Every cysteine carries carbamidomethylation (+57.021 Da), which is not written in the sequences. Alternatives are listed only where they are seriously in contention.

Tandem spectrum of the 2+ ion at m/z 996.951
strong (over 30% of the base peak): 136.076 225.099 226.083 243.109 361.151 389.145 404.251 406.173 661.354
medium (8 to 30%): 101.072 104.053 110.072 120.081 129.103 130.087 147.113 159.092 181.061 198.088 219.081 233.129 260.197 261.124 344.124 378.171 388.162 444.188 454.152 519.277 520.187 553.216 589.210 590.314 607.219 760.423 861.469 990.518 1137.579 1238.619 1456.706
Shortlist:
* QNYMSMTFETVAADGSIK [99%]
Modifications: none
Formula: C85H133N21O30S2
Calculated mass: 1991.8969 Da
Share of listed intensity explained: 80%
Taxon: Neurospora crassa
Stretches of unproven order: Q1-N2, S5-M6, G15-S16
Interpreted peaks: 101.072 (a1), 104.053 (immonium M), 120.081 (immonium F), 129.103 (y1-H2O), 130.087 (y1-NH3), 136.076 (immonium Y), 147.113 (y1), 219.081 (internal MS), 225.099 (b2-H2O), 226.083 (b2-NH3), 243.109 (b2), 260.197 (y2), 388.162 (b3-H2O), 389.145 (b3-NH3), 404.251 (y4), 406.173 (b3), 519.277 (y5), 520.187 (b4-NH3), 590.314 (y6), 607.219 (b5-NH3), 661.354 (y7), 760.423 (y8), 861.469 (y9), 990.518 (y10), 1137.579 (y11), 1238.619 (y12), 1456.706 (y14)

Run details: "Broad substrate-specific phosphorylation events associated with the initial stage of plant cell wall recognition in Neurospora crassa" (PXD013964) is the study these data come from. The biological material was derived from Neurospora crassa. Recorded for this sample: strain: FGSC 2489; genotype: wild type; medium: Vogel's salts, pre-grown on 2% sucrose; treatment: D-galacturonic acid + L-rhamnose; dose: 1 mM each; time: 2 minute. The sample was digested using trypsin. Data acquired on Q Exactive.